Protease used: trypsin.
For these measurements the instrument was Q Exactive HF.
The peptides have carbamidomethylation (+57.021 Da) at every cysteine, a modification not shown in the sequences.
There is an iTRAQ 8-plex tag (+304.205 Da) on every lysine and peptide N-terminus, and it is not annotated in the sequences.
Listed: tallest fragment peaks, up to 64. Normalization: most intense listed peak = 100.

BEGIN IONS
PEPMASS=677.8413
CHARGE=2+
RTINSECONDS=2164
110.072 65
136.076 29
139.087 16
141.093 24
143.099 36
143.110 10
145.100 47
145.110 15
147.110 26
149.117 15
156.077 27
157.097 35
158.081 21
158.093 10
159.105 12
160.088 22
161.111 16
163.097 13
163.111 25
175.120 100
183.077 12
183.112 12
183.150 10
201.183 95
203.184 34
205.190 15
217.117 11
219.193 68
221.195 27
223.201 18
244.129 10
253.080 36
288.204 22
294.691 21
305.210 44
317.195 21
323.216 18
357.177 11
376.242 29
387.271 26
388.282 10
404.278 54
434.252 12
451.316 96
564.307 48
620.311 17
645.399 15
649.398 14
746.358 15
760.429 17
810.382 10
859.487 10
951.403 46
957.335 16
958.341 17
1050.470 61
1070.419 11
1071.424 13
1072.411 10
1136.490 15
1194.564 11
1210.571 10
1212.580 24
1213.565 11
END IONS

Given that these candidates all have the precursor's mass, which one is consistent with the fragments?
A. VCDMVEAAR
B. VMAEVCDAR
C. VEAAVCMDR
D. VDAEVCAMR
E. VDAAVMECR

Candidate A: VCDMVEAAR.

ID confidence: good, 95%
Assignments:
158.093 → y1-NH3
175.120 → y1
317.195 → y3
404.278 → b1
564.307 → b2
810.382 → b4
951.403 → y8